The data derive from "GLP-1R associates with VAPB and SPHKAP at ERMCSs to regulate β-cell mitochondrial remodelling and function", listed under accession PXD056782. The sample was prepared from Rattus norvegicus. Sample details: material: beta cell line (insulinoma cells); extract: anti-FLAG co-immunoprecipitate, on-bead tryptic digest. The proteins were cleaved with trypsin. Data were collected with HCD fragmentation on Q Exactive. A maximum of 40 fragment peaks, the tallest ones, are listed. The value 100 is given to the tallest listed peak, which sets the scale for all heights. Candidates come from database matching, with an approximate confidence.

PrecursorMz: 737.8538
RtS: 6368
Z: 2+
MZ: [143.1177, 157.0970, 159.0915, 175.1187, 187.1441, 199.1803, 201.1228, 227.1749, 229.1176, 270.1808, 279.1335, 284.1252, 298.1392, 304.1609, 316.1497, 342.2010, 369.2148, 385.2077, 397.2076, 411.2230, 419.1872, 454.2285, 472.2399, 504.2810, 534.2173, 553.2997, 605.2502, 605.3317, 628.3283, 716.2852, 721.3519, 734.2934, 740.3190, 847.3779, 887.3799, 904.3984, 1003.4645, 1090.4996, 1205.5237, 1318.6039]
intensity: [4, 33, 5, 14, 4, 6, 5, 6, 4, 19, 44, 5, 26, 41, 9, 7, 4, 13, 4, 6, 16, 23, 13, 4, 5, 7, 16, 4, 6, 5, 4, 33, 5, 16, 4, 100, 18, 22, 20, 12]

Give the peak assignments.
175.1187	y1
304.1609	y2
419.1872	y3
534.2173	y4
605.2502	y5
734.2934	y6
847.3779	y7
904.3984	y8
1003.4645	y9
1090.4996	y10
1205.5237	y11
1318.6039	y12
157.0970	b1
270.1808	b2
385.2077	b3
472.2399	b4
628.3283	b6
716.2852	y6-H2O
887.3799	y8-NH3
454.2285	b4-H2O
553.2997	b5-H2O
201.1228	int LD-CO
229.1176	int LD
298.1392	int LDS-H2O
316.1497	int LDS

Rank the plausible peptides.
[Carbamyl]-ILDSVGIEADDER 0.90

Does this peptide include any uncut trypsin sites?
Count: 0.

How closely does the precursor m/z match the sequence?
That is an error of -1.1 ppm, since the calculated m/z is 737.8546.

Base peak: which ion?
The m/z 904.3984 peak is y8, meaning the last 8 residues (GIEADDER), charge 1+.